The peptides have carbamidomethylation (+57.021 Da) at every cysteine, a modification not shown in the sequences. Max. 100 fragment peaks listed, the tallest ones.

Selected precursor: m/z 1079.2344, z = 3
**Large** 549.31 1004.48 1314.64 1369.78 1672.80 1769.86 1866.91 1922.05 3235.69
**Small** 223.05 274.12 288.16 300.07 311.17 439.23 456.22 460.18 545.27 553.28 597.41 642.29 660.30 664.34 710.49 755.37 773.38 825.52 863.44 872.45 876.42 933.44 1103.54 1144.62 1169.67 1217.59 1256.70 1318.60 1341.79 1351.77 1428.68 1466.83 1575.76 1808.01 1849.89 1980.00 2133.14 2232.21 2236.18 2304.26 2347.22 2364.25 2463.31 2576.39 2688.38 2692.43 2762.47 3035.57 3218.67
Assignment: SLSWADLVQKKIPPPFNPNVAGPDDIRNF (0.99)
Modifications: none | Precursor mass error: -0.4 ppm | Share of listed intensity explained: 93% | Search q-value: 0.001 | Precursor neutral mass: 3234.681 Da | Termini: one end was not made by the enzyme | Order not shown by the fragments: S1-L2, P23-D24, I26-F29
Explained peaks:
  274.12 int(SW)
  288.16 b3
  311.17 int(PNV)
  439.23 int(PPPF)
  456.22 b4-H2O
  460.18 int(SWAD)
  545.27 b5
  549.31 y4
  553.28 int(PPPFN)
  642.29 b6-H2O
  660.30 b6
  664.34 y5
  755.37 b7-H2O
  773.38 b7
  872.45 b8
  876.42 y7
  933.44 y8
  1004.48 y9
  1103.54 y10
  1217.59 y11
  1256.70 b11
  1314.64 y12
  1341.79 a12
  1351.77 b12-H2O
  1369.78 b12
  1428.68 y13
  1466.83 b13
  1575.76 y14
  1672.80 y15
  1769.86 y16
  1808.01 b16
  1849.89 y17-NH3
  1866.91 y17
  1922.05 b17
  1980.00 y18
  2133.14 b19
  2232.21 b20
  2236.18 y20
  2347.22 y21-NH3
  2364.25 y21
  2463.31 y22
  2576.39 y23
  2762.47 y25
  3035.57 y27
  3235.69 precursor

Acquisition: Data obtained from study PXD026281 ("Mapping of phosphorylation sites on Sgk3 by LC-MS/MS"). Species: Homo sapiens. Conditions of this sample: strain: Sf9 insect cells (expression host); material: purified recombinant Sgk3 protein; extract: GluC digest. Cleaved with Glu-C. Data acquired on Q Exactive. Where isotope peaks gave a fragment's charge, it was converted to its singly charged m/z.